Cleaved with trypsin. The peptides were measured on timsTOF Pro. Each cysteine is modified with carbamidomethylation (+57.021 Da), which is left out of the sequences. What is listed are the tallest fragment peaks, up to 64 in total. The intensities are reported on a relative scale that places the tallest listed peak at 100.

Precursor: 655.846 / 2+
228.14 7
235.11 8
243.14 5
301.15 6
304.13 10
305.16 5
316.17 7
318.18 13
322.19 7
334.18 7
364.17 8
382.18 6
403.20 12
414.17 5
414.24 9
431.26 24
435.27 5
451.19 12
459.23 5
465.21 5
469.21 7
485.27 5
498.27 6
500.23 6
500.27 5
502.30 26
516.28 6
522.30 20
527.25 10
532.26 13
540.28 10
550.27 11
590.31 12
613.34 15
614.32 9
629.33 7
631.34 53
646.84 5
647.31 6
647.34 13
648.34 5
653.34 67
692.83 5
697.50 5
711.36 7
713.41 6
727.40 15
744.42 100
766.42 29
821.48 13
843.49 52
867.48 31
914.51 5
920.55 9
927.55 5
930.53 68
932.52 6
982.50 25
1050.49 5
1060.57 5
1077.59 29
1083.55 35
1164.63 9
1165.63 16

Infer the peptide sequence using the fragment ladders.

The 2+ precursor ion, m/z 655.846, has neutral mass 1309.677 Da.

We read the y series from the C-terminus, starting from water plus a proton (19.018):
y2 322.19: +303.17 = tentatively F + R, order unknown
y3 435.27: +113.08 = L/I
y4 522.30: +87.03 = S
y5 653.34: +131.04 = M
y6 766.42: +113.08 = L/I
y7 867.48: +101.06 = T
y8 982.50: +115.02 = D
y9 1083.55: +101.05 = T
Remaining mass between the last y ion and MH+: 227.13 = tentatively A + R, or L/I + N, or Q + V, order unknown

That gives (227.13 Da)TDTLMSL(303.17 Da); these steps do not settle the rest. Leu and Ile weigh the same, so both are written L.

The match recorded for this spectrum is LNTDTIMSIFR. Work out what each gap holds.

LN accounts for the 227.13 gap (calc. 227.127).
FR accounts for the 303.17 gap (calc. 303.170).
Peptide mass: 1309.670 Da (calculated).

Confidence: very high, 99%
Fragment assignments: 322.19 is y2 +FR, 435.27 is y3 +I, 522.30 is y4 +S, 653.34 is y5 +M, 766.42 is y6 +I, 867.48 is y7 +T, 982.50 is y8 +D, 1083.55 is y9 +T, 228.14 is b2 +LN, 305.16 is y2-NH3, 318.18 is y5-H2O^2+, 590.31 is y10-H2O^2+, 527.25 is b5-H2O, 646.84 is p-H2O^2+
Likely also present: FSFSVLEALNGK (2+), giving 235.11 is b2, 382.18 is b3, 431.26 is y4, 469.21 is b4, 502.30 is y5, 631.34 is y6, 744.42 is y7, 843.49 is y8, 930.53 is y9, 1077.59 is y10, 1164.63 is y11